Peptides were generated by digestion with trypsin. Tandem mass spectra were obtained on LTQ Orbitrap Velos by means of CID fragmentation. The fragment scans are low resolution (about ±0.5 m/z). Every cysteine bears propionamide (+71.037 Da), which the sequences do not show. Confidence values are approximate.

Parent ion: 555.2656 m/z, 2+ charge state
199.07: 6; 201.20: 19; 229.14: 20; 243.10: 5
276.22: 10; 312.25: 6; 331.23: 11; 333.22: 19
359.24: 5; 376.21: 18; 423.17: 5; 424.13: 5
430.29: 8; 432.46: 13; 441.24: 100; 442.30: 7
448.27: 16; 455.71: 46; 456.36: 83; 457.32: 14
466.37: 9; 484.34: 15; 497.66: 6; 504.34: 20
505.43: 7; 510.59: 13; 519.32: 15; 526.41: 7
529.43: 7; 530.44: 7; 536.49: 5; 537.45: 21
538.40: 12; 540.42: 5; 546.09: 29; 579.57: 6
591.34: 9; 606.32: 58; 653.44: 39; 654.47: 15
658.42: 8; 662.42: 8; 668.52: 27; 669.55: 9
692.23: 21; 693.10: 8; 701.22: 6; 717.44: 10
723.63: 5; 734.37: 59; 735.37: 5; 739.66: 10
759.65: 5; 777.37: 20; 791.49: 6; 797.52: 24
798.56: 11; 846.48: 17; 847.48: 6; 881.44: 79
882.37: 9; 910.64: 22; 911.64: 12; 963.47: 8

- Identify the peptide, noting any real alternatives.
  {"DLFQSADWK": "99%"}

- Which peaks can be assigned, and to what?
  201.20: a2; 229.14: b2; 333.22: y2; 376.21: b3; 430.29: y3-H2O; 441.24: y7²⁺; 448.27: y3; 504.34: b4; 505.43: b4 M+1; 519.32: y4; 591.34: b5; 606.32: y5; 662.42: b6; 734.37: y6; 735.37: y6 M+1; 777.37: b7; 881.44: y7; 882.37: y7 M+1; 963.47: b8

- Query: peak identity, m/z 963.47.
  m/z 963.47 is b8: the first 8 residues (DLFQSADW), charge 1+.

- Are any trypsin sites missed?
  Zero missed sites.